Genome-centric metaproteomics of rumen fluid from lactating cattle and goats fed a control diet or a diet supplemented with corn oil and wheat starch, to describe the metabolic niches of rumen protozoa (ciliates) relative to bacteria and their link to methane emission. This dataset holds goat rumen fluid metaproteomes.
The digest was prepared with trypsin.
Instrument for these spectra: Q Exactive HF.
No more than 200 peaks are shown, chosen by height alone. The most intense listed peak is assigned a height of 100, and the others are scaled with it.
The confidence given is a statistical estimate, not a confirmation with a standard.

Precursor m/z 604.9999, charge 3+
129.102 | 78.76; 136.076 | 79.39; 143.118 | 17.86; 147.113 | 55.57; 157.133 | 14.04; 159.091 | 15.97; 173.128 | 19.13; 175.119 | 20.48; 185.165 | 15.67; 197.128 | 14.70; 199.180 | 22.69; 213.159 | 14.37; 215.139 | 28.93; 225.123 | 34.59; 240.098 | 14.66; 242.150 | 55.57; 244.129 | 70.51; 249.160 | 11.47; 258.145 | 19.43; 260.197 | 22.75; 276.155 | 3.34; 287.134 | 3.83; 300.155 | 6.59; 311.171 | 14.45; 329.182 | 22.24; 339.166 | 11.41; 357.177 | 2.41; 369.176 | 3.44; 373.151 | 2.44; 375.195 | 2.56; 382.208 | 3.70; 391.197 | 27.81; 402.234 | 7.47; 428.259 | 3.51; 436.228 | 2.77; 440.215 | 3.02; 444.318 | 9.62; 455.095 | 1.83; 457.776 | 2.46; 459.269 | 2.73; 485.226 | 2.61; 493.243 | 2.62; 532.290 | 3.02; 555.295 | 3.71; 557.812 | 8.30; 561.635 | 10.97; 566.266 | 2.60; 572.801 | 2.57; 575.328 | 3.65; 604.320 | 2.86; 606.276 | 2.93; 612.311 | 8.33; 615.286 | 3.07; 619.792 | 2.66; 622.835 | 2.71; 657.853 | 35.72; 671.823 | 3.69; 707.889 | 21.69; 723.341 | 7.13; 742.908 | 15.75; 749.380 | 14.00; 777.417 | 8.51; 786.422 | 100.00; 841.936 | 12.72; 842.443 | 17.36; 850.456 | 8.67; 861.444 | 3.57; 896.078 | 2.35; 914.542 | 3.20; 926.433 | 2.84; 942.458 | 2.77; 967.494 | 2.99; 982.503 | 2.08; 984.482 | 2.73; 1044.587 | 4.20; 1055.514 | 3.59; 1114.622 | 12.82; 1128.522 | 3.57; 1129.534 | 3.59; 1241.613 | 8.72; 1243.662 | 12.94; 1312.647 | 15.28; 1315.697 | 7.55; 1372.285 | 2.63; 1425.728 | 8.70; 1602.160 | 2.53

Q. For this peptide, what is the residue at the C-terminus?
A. Lysine (K).

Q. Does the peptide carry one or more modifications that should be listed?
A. No modifications to list.

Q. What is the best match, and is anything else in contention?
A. LQSAVAEAEQRGELALK (0.99)

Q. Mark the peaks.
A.
129.102 → y1-H2O
147.113 → y1
225.123 → b2-NH3
242.150 → b2
258.145 → int SAV
260.197 → y2
287.134 → int QSA
300.155 → int VAE
311.171 → b3-H2O
329.182 → b3
382.208 → b4-H2O
444.318 → y4
457.776 → y8 2+
557.812 → y10 2+
657.853 → y12 2+
742.908 → y14 2+
777.417 → y15-H2O 2+
786.422 → y15 2+
841.936 → y16-NH3 2+
842.443 → y16-NH3 2+ isotope
850.456 → y16 2+
914.542 → y8
1114.622 → y10
1243.662 → y11